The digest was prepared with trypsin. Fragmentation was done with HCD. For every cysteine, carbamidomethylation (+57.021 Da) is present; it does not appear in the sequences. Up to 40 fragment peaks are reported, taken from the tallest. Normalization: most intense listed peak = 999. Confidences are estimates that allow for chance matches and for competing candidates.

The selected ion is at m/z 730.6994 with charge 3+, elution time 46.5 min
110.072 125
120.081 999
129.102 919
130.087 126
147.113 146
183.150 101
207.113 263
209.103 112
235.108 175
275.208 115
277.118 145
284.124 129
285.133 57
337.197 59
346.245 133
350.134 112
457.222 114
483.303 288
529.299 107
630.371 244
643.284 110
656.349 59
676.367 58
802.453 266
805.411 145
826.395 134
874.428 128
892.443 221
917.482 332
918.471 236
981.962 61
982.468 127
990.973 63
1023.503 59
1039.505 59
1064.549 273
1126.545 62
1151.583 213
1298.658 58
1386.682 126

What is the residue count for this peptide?
Peptide length = 19 residues.

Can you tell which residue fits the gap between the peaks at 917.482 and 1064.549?
Between the peaks lies a gap of 147.067, matching phenylalanine (F), for which the residue mass is 147.068.

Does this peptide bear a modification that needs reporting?
No modifications to list.

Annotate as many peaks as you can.
* 110.072 = imm. H
* 120.081 = imm. F
* 129.102 = y1-H2O
* 130.087 = y1-NH3
* 147.113 = y1
* 207.113 = int SF-CO
* 209.103 = int HA
* 235.108 = int SF
* 275.208 = y2
* 277.118 = int EF
* 285.133 = int FH
* 337.197 = int HAK
* 346.245 = y3
* 350.134 = int SFD
* 457.222 = int ATFH
* 483.303 = y4
* 529.299 = b5
* 630.371 = y5
* 676.367 = b6
* 802.453 = y7
* 805.411 = b7
* 874.428 = b8-H2O
* 892.443 = b8
* 917.482 = y8
* 981.962 = y17++
* 982.468 = y17++ isotope
* 1039.505 = b9
* 1064.549 = y9
* 1126.545 = b10
* 1151.583 = y10
* 1298.658 = y11

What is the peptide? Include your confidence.
KVATEFESFSFDATFHAKK, firm

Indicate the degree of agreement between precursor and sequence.
Using the theoretical m/z of 730.7004, one obtains an error of -1.3 ppm.

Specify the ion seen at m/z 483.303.
The signal at m/z 483.303 corresponds to y4, namely the last 4 residues (HAKK), charge 1+.

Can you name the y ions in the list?
y1, y2, y3, y4, y5, y7, y8, y9, y10, y11 and y17.